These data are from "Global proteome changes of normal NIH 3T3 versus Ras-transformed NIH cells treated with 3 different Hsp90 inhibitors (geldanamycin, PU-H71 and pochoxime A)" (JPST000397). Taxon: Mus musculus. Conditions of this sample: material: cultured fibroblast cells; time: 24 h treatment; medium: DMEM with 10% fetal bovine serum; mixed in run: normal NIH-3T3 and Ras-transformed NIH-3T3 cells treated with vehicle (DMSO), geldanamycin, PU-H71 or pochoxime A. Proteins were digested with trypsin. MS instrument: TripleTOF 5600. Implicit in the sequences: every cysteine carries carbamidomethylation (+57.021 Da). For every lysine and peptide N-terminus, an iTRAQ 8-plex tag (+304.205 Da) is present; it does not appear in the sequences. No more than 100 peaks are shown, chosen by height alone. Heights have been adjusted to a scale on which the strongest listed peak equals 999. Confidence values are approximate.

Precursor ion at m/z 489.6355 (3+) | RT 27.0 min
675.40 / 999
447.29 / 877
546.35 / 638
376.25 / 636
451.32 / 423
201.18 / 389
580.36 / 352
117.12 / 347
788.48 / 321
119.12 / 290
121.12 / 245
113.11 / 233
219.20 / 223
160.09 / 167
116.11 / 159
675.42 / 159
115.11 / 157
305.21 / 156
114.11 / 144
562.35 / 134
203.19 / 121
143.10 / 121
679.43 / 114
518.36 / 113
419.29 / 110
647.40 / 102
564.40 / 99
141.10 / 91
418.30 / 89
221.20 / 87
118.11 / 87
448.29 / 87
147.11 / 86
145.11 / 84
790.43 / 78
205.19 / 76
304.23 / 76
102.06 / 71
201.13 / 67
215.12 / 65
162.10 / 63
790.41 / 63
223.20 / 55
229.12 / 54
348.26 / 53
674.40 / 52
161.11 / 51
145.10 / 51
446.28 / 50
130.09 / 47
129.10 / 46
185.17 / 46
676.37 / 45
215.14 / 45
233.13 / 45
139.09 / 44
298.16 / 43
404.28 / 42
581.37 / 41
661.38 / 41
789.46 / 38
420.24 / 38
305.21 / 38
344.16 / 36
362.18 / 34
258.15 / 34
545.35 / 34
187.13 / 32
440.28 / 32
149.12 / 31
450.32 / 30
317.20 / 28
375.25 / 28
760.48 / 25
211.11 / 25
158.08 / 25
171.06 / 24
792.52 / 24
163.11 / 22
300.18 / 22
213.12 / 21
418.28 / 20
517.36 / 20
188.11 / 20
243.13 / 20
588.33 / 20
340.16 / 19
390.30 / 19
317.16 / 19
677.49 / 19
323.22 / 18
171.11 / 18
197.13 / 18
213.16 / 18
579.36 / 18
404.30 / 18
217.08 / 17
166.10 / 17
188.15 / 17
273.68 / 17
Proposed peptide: AAVELVEK
Est. probability: 99%
Lower-ranked matches: none
Modifications: only the fixed ones
Formula: C52[13C]14H115N15[15N]2O19
Calculated mass: 1465.8966 Da
Organism: Mus musculus
Assigned peaks:
102.06 E immonium
113.11 reporter
114.11 reporter
115.11 reporter
116.11 reporter
117.12 reporter
118.11 reporter
119.12 reporter
121.12 reporter
171.11 int(AV)
185.17 int(LV-CO)
213.16 int(LV)
215.14 int(EL-CO)
229.12 int(VE)
243.13 int(EL)
305.21 cleaved tag
348.26 a1
376.25 b1
419.29 a2
447.29 b2
451.32 y1
518.36 a3
546.35 b3
562.35 y2-H2O
580.36 y2
647.40 a4
675.40 b4
679.43 y3
760.48 a5
788.48 b5
792.52 y4